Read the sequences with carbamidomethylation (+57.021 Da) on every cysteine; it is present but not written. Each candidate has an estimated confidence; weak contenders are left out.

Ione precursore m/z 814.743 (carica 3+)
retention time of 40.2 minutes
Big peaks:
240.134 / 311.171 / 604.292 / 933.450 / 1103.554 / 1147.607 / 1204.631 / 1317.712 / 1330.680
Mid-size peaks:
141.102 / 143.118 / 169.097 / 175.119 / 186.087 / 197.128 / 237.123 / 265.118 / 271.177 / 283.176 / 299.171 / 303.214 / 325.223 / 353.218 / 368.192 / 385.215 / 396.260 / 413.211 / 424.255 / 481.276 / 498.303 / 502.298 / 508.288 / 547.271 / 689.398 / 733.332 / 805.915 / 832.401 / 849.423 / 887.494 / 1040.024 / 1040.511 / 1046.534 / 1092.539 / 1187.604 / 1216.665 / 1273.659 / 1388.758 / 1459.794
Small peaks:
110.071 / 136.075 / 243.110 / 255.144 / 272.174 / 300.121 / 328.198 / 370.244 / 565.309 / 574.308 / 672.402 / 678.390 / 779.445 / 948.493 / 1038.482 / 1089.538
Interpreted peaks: 237.123: a2; 175.119: y1; 849.423: y7; 303.214: y2; 265.118: b2; 832.401: y7-NH3; 1092.539: y10; 1187.604: b12; 1040.024: y20²⁺; 689.398: y6; 136.075: Y immonium; 110.071: H immonium; 948.493: y8
Sequence: TYVSLTHIGSGAYGSVCSAIDKR - very likely
PTMs: only the fixed ones
Theoretical neutral mass: 2441.2009 Da
Explained intensity: 14%
Bond coverage: 9 of 22
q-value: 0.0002
Neutral mass: 2441.207 Da
Looks chimeric with: APAAIGPYSQAVLVDR, 2+, precursor 814.43. Ions: 169.097: b2; 240.134: b3; 311.171: b4; 424.255: b5; 481.276: b6; 502.298: y4; 672.402: y6; 887.494: y8; 1147.607: y10; 1204.631: y11; 1317.712: y12; 1388.758: y13; 1459.794: y14

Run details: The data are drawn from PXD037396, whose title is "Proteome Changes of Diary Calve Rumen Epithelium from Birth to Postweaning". Biological source: Bos taurus. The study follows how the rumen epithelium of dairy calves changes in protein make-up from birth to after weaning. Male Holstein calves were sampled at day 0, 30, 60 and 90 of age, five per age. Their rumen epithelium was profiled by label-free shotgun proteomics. Proteolysis was carried out with trypsin. MS instrument: Q Exactive HF | fragmentation: HCD.